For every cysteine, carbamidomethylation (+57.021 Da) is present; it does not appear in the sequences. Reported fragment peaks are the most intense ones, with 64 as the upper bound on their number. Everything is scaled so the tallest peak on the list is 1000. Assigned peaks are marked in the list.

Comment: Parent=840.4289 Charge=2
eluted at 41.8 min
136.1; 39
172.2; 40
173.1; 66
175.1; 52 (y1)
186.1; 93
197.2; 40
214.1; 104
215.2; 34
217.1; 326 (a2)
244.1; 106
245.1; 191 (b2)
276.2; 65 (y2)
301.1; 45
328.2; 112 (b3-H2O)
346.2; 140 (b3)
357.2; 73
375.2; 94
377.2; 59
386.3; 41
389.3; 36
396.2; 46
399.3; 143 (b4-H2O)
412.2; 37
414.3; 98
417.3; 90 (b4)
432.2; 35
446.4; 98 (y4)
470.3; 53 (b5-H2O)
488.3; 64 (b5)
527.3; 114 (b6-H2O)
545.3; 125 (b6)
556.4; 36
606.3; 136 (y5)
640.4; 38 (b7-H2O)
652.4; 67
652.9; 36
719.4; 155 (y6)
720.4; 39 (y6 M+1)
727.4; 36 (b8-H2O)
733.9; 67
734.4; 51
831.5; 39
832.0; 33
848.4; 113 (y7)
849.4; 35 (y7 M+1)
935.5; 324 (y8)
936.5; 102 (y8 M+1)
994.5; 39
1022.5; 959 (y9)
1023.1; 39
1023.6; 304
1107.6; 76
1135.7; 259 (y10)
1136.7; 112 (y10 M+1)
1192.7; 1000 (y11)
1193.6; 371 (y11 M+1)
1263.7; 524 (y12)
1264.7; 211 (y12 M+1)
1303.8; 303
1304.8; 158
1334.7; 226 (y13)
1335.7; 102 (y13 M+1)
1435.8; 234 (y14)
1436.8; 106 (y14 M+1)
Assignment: MITAAGLSSEICGLTR (prob. 99%)
Chemical formula: C69H122N20O24S2
Precursor mass error: +3.0 ppm
Explained intensity: 74%
Cleavages seen: 13 of 15
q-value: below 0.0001
Protein match: 2-isopropylmalate synthase (Nmar_1070, A9A4I8)
Residues: 59-74
Organism: Nitrosopumilus maritimus
Observed mass: 1678.843 Da
Order not fixed by the main ion series: M1-I2, G13-L14

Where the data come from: Biological source: Nitrosopumilus maritimus SCM1. The sample: strain: SCM1; material: whole cells; medium: trace metal clean medium with 1 mM ammonia. Enzymatic digestion was performed using trypsin. Acquired on Orbitrap Fusion. Fragments were measured at unit resolution, so match them within 0.5 m/z.